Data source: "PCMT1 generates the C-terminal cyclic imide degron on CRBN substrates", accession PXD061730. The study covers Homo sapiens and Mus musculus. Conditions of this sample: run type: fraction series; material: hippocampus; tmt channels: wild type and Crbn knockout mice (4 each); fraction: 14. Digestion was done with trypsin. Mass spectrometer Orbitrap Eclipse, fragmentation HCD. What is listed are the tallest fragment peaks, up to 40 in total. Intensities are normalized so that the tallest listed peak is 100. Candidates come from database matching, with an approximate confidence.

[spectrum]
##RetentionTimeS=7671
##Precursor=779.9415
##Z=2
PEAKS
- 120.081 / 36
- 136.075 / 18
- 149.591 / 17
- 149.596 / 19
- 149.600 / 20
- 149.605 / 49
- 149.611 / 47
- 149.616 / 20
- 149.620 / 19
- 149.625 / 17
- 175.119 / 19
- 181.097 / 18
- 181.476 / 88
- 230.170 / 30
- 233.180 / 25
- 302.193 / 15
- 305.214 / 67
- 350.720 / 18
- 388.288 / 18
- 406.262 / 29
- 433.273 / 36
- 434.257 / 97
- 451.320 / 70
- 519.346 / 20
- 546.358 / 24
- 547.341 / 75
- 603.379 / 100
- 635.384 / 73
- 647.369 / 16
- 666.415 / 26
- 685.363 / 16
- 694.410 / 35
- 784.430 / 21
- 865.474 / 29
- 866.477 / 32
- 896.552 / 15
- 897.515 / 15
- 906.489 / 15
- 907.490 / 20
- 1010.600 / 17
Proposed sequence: [TMTpro]-ELFPDW[Oxidation]K[TMTpro], probability 0.90
Molecular formula: C62[13C]14H113N11[15N]4O19 | Theoretical neutral mass: 1557.8688 Da | Precursor error: -0.2 ppm | Cleavages seen: 5 of 6 | Stretches of unproven order: P4-D5
Peak identities: 451.320 = y1+, 865.474 = y4+, 434.257 = b1+, 547.341 = b2+, 694.410 = b3+, 906.489 = b5+, 635.384 = y2-H2O+, 406.262 = a1+, 519.346 = a2+, 666.415 = a3+, 120.081 = imm. F, 305.214 = cleaved tag, 866.477 = y4+ isotope